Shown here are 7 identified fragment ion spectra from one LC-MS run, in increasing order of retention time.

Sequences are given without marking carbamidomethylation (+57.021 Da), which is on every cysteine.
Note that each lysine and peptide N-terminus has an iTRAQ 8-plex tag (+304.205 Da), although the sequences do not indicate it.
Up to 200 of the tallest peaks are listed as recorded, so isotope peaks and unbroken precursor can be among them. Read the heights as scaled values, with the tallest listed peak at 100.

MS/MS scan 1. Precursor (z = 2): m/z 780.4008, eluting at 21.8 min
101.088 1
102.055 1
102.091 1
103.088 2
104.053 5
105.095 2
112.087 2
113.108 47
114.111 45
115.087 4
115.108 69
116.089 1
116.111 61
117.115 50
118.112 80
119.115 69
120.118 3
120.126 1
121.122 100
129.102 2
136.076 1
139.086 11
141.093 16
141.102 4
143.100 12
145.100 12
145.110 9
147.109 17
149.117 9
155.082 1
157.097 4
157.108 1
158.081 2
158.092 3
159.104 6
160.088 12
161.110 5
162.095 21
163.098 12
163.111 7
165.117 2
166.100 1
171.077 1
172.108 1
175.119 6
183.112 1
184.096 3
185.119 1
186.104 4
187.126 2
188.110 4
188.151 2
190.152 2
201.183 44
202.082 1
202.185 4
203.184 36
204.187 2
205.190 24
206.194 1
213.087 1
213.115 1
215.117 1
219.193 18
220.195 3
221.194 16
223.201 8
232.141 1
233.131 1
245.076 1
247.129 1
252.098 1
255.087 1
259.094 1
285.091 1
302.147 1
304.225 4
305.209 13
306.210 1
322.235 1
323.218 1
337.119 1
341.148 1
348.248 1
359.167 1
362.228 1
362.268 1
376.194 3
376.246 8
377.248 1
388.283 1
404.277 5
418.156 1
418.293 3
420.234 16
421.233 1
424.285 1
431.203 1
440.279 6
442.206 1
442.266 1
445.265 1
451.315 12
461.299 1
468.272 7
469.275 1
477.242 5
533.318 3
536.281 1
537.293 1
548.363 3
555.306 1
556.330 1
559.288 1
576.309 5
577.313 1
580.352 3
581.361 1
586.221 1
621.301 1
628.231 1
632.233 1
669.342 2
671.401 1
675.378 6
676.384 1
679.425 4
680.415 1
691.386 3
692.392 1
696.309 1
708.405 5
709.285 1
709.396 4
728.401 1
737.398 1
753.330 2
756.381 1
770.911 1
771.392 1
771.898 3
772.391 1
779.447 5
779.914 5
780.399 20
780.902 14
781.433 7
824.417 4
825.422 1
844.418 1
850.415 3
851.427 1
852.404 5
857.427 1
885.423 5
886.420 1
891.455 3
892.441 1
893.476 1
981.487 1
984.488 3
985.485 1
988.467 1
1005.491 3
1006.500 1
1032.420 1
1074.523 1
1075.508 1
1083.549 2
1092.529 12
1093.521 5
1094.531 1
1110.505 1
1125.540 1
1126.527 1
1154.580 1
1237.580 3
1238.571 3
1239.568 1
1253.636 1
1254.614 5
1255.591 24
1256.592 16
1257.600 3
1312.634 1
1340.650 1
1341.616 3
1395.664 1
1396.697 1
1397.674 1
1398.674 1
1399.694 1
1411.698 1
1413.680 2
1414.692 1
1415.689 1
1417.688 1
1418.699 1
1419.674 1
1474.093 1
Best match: YSNSEVVTGSGR
Est. probability: 90%
Chemical formula: C58[13C]7H106N19[15N]O24
Bonds covered: 10 of 11
Neutral mass: 1558.787 Da
Assignments: 121.12: reporter, 118.11: reporter, 115.11: reporter, 119.12: reporter, 116.11: reporter, 117.12: reporter, 113.11: reporter, 114.11: reporter, 780.40: prec++, 780.90: prec++ isotope, 1092.53: y11, 468.27: b1, 675.38: y7, 175.12: y1, 440.28: a1, 477.24: y5, 885.42: b5, 576.31: y6, 120.12: reporter, 891.46: y9, 984.49: b6, 376.19: y4, 158.09: y1-NH3, 1005.49: y10, 771.90: prec-NH3++, 669.34: b3, 112.09: imm R-NH3, 1083.55: b7, 232.14: y2, 302.15: y3-NH3, 771.39: prec-H2O++, 559.29: y6-NH3, 676.38: y7 isotope, 469.28: b1 isotope, 988.47: y10-NH3, 857.43: a5, 102.06: imm E, 555.31: b2, 985.49: b6 isotope, 136.08: imm Y, 886.42: b5 isotope, 577.31: y6 isotope, 1074.52: y11-H2O, 215.12: y2-NH3, 359.17: y4-NH3, 537.29: b2-H2O, 1075.51: y11-NH3, 1006.50: y10 isotope, 756.38: b4, 157.11: y1-H2O
Further peaks fit a co-eluting peptide: ACCGVPCK/2 at m/z 780.40, with 451.32: y1, 536.28: b2, 696.31: b3, 708.41: y3, 753.33: b4, 852.40: b5

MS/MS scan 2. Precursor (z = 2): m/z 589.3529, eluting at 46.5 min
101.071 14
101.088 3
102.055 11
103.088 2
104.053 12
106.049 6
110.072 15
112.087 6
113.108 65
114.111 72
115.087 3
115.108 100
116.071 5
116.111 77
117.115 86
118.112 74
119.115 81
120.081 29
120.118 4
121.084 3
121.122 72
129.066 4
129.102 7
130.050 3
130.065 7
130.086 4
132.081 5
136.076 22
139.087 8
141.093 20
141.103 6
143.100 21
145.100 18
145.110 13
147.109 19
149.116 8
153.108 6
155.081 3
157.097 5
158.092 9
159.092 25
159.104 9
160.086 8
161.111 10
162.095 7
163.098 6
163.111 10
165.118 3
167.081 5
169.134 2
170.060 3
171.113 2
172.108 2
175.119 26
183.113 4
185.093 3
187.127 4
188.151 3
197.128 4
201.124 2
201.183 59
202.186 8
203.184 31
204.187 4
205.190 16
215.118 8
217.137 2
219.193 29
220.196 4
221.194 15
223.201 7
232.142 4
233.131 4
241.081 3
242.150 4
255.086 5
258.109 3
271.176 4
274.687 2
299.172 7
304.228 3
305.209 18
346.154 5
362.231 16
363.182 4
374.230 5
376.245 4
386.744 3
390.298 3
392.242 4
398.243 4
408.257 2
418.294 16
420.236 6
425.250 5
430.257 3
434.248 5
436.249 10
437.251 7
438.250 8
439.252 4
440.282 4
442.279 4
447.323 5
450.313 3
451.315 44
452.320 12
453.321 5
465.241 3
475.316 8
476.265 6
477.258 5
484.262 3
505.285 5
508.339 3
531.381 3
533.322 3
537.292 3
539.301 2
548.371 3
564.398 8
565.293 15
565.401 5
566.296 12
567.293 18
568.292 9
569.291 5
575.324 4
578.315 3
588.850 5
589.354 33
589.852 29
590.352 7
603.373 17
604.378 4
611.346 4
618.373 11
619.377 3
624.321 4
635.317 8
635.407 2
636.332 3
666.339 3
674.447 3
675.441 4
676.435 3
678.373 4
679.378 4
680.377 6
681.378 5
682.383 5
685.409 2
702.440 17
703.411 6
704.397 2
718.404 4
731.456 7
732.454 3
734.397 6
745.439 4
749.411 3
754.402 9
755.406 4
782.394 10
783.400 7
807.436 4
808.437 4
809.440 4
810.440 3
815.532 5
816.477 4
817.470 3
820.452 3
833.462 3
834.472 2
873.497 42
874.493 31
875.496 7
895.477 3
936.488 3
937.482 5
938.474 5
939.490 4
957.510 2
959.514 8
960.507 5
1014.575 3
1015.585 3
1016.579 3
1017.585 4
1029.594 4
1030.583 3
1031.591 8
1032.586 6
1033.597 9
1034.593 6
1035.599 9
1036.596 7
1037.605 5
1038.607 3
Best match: GLQVLMGR
Est. probability: 90%
Chemical formula: C44[13C]7H92N15[15N]O13S
Bonds covered: 7 of 7
Neutral mass: 1176.691 Da
Assignments: 115.11: reporter, 117.12: reporter, 119.12: reporter, 116.11: reporter, 118.11: reporter, 114.11: reporter, 121.12: reporter, 113.11: reporter, 589.35: prec++, 589.85: prec++ isotope, 175.12: y1, 603.37: b3, 702.44: b4, 362.23: b1, 101.07: imm Q, 104.05: imm M, 158.09: y1-NH3, 475.32: b2, 590.35: prec++ 2nd isotope, 476.27: y4, 112.09: imm R-NH3, 346.15: y3-NH3, 447.32: a2, 815.53: b5, 232.14: y2, 816.48: y7, 120.12: reporter, 575.32: y5, 604.38: b3 isotope, 363.18: y3, 674.45: a4, 685.41: b4-NH3

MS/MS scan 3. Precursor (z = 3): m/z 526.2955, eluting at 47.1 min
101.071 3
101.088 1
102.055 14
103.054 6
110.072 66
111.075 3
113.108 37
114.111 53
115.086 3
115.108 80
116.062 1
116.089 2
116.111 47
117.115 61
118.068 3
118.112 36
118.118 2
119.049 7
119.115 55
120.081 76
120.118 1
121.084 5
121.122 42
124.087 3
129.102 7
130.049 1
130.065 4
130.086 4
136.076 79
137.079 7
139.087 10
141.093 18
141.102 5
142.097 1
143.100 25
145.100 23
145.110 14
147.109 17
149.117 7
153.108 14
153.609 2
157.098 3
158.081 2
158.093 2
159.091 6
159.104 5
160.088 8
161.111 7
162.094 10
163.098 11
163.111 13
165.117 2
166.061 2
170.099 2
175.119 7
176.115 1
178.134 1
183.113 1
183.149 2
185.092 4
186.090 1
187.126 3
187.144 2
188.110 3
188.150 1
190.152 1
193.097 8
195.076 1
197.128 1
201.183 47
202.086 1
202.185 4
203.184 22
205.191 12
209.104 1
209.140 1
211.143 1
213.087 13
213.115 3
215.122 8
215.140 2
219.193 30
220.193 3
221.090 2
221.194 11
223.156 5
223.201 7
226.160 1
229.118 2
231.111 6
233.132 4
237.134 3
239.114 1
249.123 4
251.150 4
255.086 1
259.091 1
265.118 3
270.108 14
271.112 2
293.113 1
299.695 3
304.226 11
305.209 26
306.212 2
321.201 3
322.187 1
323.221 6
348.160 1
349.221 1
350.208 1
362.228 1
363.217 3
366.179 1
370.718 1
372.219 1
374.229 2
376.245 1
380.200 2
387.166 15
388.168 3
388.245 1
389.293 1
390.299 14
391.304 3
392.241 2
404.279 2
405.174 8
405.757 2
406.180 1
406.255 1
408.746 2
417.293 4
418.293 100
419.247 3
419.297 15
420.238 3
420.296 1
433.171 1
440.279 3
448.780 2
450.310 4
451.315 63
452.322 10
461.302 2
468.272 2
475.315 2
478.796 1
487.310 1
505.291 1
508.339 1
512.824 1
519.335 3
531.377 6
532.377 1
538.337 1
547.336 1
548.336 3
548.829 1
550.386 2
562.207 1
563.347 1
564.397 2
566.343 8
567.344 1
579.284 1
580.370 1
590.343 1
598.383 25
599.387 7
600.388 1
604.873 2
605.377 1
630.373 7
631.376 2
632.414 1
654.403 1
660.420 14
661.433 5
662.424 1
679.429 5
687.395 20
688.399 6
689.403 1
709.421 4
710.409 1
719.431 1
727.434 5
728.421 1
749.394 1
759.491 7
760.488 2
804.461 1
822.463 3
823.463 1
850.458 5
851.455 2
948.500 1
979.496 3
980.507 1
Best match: LPDGYEFK
Est. probability: 99%
Chemical formula: C60[13C]14H113N15[15N]2O20
Bonds covered: 6 of 7
Neutral mass: 1575.865 Da
Assignments: 418.29: b1, 115.11: reporter, 136.08: imm Y, 451.32: y1, 117.12: reporter, 119.12: reporter, 114.11: reporter, 116.11: reporter, 121.12: reporter, 113.11: reporter, 118.11: reporter, 305.21: cleaved tag, 598.38: y2, 687.40: b4, 419.30: b1 isotope, 102.06: imm E, 270.11: PDG internal, 390.30: a1, 452.32: y1 isotope, 630.37: b3, 137.08: imm Y isotope, 599.39: y2 isotope, 688.40: b4 isotope, 850.46: b5, 709.42: y3-H2O, 299.70: y2++, 822.46: a5, 391.30: a1 isotope, 979.50: b6, 271.11: PDG internal isotope, 851.46: b5 isotope, 306.21: cleaved tag isotope, 631.38: b3 isotope, 118.12: reporter, 980.51: b6 isotope, 120.12: reporter, 226.16: y1++, 580.37: y2-H2O, 562.21: PDGYE internal, 689.40: b4 2nd isotope, 823.46: a5 isotope, 433.17: PDGY internal, 600.39: y2 2nd isotope

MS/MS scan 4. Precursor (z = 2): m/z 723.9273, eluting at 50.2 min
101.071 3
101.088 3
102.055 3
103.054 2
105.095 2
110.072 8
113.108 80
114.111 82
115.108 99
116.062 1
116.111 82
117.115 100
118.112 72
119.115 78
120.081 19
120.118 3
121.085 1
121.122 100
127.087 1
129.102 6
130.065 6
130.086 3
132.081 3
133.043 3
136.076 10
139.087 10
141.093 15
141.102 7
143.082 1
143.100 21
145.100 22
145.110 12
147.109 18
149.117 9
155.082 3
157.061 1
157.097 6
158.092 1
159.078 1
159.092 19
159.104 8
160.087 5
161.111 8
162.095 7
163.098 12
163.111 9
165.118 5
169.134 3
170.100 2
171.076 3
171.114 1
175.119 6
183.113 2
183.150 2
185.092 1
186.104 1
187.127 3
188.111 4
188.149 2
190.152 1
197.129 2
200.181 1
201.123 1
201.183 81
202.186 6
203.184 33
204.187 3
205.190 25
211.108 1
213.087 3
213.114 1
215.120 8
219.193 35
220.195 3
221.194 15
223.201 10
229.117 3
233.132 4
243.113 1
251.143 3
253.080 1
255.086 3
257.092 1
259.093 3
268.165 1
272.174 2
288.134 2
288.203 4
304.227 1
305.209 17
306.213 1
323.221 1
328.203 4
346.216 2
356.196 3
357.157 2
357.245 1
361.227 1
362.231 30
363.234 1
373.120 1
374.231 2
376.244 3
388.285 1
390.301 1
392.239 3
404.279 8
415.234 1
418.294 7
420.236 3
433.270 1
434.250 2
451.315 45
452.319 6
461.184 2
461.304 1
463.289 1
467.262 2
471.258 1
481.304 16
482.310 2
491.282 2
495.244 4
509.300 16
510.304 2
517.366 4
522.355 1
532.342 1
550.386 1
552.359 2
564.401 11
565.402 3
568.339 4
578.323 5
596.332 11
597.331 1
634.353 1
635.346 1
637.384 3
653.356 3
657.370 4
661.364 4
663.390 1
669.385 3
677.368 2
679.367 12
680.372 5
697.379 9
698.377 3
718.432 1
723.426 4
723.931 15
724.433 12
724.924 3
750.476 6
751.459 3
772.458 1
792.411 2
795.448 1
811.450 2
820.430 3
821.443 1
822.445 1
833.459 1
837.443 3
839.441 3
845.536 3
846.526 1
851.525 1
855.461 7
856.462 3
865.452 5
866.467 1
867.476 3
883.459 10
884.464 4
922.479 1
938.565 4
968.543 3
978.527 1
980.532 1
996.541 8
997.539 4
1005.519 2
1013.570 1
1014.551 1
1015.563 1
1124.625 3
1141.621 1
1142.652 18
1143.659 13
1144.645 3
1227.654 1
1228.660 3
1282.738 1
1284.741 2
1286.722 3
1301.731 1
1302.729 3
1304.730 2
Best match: GFSTWLK
Est. probability: 99%
Chemical formula: C55[13C]14H107N15[15N]2O16
Bonds covered: 6 of 6
Neutral mass: 1445.840 Da
Assignments: 121.12: reporter, 117.12: reporter, 115.11: reporter, 114.11: reporter, 116.11: reporter, 113.11: reporter, 119.12: reporter, 118.11: reporter, 451.32: y1, 362.23: b1, 159.09: imm W, 305.21: cleaved tag, 509.30: b2, 481.30: a2, 723.93: prec++, 679.37: b4-H2O, 724.43: prec++ isotope, 564.40: y2, 596.33: b3, 883.46: b5, 697.38: b4, 996.54: b6, 855.46: a5, 750.48: y3, 452.32: y1 isotope, 865.45: b5-H2O, 578.32: b3-H2O, 680.37: b4-H2O isotope, 884.46: b5 isotope, 997.54: b6 isotope, 938.57: y5, 568.34: a3, 120.12: reporter, 669.39: a4, 968.54: a6, 698.38: b4 isotope, 856.46: a5 isotope, 565.40: y2 isotope, 510.30: b2 isotope, 482.31: a2 isotope, 363.23: b1 isotope, 306.21: cleaved tag isotope, 597.33: b3 isotope, 851.53: y4, 978.53: b6-H2O

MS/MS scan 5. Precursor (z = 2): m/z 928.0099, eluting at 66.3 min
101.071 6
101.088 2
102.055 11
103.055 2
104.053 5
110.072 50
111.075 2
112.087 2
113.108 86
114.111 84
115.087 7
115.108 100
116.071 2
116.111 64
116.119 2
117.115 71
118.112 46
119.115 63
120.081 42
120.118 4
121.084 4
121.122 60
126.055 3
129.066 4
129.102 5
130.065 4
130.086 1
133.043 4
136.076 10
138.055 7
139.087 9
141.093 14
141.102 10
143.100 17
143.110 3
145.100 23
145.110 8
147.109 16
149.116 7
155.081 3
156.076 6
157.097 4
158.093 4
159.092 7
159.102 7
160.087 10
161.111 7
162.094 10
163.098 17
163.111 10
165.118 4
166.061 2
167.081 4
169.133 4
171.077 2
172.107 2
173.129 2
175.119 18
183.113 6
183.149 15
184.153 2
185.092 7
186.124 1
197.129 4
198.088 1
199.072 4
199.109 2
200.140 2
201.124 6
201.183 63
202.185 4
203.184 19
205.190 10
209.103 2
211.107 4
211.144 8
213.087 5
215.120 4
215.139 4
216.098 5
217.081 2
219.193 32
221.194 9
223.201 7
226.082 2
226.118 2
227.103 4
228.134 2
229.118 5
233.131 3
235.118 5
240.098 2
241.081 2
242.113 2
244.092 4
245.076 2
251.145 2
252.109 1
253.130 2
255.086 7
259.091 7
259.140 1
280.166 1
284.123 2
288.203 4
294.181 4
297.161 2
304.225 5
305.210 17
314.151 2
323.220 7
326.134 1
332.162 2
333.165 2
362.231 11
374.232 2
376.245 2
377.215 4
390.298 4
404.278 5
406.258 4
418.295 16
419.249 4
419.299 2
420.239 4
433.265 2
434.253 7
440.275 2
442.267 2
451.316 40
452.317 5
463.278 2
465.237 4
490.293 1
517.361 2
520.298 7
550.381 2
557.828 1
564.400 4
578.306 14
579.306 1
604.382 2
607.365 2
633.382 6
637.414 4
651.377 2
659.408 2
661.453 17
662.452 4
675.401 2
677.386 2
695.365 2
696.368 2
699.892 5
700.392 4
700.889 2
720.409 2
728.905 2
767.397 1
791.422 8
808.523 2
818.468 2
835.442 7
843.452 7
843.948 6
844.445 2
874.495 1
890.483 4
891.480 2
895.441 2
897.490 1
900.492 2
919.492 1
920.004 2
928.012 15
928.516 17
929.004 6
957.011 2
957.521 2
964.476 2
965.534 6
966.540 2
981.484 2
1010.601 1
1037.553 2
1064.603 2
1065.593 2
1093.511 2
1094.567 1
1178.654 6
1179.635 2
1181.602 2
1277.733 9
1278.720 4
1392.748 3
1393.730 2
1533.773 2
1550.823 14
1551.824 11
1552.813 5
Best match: GTDVNVFNTILTTR
Est. probability: 90%
Chemical formula: C74[13C]7H135N22[15N]O26
Bonds covered: 10 of 13
Neutral mass: 1854.005 Da
Assignments: 115.11: reporter, 113.11: reporter, 114.11: reporter, 117.12: reporter, 116.11: reporter, 119.12: reporter, 121.12: reporter, 118.11: reporter, 175.12: y1, 928.52: prec++ isotope, 928.01: prec++, 578.31: b3, 362.23: b1, 1277.73: y11, 791.42: b5, 1178.65: y10, 965.53: y8, 890.48: b6, 377.22: y3, 120.12: reporter, 158.09: y1-NH3, 1392.75: y12, 677.39: b4, 116.12: reporter, 112.09: imm R-NH3, 818.47: y7, 891.48: b6 isotope, 1064.60: y9, 463.28: b2, 966.54: y8 isotope, 1037.55: b7, 490.29: y4, 919.49: prec-NH3++, 579.31: b3 isotope, 259.14: y2-NH3

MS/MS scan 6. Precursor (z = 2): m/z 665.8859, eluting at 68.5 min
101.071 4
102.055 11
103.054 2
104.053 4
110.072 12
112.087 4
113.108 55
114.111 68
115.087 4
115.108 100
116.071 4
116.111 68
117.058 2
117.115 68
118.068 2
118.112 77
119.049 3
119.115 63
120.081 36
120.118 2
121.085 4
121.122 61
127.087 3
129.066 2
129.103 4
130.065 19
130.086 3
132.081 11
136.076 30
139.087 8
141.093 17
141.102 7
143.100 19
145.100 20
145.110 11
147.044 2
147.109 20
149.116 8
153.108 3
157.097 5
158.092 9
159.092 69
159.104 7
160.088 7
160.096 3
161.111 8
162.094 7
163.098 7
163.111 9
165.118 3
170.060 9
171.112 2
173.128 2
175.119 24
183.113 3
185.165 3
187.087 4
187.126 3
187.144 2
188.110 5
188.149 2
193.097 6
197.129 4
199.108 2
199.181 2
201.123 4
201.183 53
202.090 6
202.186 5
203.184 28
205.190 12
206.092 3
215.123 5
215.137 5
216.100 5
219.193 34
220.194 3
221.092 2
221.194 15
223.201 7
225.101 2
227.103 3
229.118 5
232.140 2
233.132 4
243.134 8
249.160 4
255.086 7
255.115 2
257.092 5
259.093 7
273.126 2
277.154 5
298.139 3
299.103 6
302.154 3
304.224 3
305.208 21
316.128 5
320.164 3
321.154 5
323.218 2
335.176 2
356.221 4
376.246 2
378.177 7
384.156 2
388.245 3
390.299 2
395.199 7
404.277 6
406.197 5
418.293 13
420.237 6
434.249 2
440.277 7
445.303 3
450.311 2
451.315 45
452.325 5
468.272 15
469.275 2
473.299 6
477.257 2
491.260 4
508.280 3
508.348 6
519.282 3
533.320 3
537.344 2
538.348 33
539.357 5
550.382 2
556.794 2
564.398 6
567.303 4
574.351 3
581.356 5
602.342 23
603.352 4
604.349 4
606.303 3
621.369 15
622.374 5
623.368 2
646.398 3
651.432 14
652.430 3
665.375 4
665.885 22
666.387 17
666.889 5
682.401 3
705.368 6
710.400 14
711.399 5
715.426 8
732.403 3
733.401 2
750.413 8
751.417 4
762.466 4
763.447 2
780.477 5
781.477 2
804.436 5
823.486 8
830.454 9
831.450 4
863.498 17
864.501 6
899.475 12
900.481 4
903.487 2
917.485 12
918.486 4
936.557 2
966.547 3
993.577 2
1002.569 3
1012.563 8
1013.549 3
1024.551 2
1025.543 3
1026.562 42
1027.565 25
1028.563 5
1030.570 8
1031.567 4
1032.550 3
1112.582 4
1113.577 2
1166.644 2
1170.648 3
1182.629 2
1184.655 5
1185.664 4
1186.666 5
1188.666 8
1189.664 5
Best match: YLELLGYR
Est. probability: 99%
Chemical formula: C56[13C]7H99N14[15N]O16
Bonds covered: 7 of 7
Neutral mass: 1329.757 Da
Assignments: 115.11: reporter, 118.11: reporter, 117.12: reporter, 116.11: reporter, 114.11: reporter, 119.12: reporter, 121.12: reporter, 113.11: reporter, 136.08: imm Y, 175.12: y1, 665.89: prec++, 666.39: prec++ isotope, 863.50: y7, 468.27: b1, 621.37: y5, 710.40: b3, 102.06: imm E, 158.09: y1-NH3, 750.41: y6, 823.49: b4, 440.28: a1, 395.20: y3, 378.18: y3-NH3, 864.50: y7 isotope, 581.36: b2, 622.37: y5 isotope, 321.15: y2-NH3, 666.89: prec++ 2nd isotope, 711.40: b3 isotope, 112.09: imm R-NH3, 491.26: y4-NH3, 604.35: y5-NH3, 751.42: y6 isotope, 732.40: y6-H2O, 508.28: y4, 682.40: a3, 469.28: b1 isotope, 993.58: b6, 733.40: y6-H2O isotope, 936.56: b5, 120.12: reporter

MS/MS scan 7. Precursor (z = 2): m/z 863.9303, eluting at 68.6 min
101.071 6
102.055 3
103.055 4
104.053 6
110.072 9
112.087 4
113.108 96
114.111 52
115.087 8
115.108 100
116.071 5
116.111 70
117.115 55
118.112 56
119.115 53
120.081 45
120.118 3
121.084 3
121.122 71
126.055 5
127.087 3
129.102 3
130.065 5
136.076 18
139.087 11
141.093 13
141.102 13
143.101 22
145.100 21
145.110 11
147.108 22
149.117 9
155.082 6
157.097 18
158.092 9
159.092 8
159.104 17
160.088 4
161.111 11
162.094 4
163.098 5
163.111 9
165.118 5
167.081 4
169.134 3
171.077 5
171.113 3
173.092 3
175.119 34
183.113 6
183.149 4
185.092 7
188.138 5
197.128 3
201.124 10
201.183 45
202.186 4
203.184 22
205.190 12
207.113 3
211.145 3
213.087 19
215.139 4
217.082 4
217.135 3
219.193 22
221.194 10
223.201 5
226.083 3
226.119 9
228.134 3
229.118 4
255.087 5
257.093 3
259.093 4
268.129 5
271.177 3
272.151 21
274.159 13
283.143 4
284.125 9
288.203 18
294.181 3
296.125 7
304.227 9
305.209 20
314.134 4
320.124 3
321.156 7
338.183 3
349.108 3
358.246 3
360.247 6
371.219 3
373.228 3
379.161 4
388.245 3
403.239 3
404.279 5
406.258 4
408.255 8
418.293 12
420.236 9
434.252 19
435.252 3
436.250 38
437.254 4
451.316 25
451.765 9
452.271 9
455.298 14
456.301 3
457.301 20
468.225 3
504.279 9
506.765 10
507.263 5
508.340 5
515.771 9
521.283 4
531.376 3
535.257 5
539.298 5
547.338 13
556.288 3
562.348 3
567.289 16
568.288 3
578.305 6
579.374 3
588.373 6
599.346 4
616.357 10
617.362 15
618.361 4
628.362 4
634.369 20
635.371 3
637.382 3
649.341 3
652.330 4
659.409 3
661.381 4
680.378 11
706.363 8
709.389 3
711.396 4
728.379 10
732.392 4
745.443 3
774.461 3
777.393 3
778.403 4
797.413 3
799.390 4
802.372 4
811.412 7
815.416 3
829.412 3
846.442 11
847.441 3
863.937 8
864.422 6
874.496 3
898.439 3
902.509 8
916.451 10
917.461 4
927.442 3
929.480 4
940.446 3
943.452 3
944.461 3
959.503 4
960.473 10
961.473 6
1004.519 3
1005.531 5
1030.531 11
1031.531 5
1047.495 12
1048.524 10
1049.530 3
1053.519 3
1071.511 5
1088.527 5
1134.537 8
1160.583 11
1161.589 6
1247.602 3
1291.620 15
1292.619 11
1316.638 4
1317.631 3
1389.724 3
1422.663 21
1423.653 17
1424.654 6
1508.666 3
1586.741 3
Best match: MMLMSTATAFYR
Est. probability: 99%
Chemical formula: C69[13C]7H123N18[15N]O20S3
Bonds covered: 9 of 11
Neutral mass: 1725.846 Da
Assignments: 115.11: reporter, 113.11: reporter, 121.12: reporter, 116.11: reporter, 118.11: reporter, 117.12: reporter, 119.12: reporter, 114.11: reporter, 436.25: b1, 175.12: y1, 136.08: imm Y, 567.29: b2, 1291.62: y11, 1047.50: y9, 680.38: b3, 1292.62: y11 isotope, 1160.58: y10, 916.45: y8, 728.38: y6, 158.09: y1-NH3, 408.26: a1, 863.94: prec++, 811.41: b4, 321.16: y2-NH3, 104.05: imm M, 1161.59: y10 isotope, 539.30: a2, 112.09: imm R-NH3, 917.46: y8 isotope, 437.25: b1 isotope, 468.23: y3-NH3, 829.41: y7, 568.29: b2 isotope, 898.44: b5, 556.29: y4, 338.18: y2, 120.12: reporter

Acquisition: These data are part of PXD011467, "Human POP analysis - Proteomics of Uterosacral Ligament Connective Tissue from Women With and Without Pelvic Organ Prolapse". This sample is of Homo sapiens origin. The study looks for proteins that differ in uterosacral ligament connective tissue between women with pelvic organ prolapse and control women. Tissue from four prolapse patients and four controls was labelled with iTRAQ, and the labelled samples were pooled and analysed together; candidates were checked by western blot. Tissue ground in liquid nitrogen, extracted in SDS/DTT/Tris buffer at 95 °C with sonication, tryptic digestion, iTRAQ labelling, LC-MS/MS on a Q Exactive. Conditions of this sample: material: uterosacral ligament connective tissue. For digestion, trypsin was used. Instrument: Q Exactive.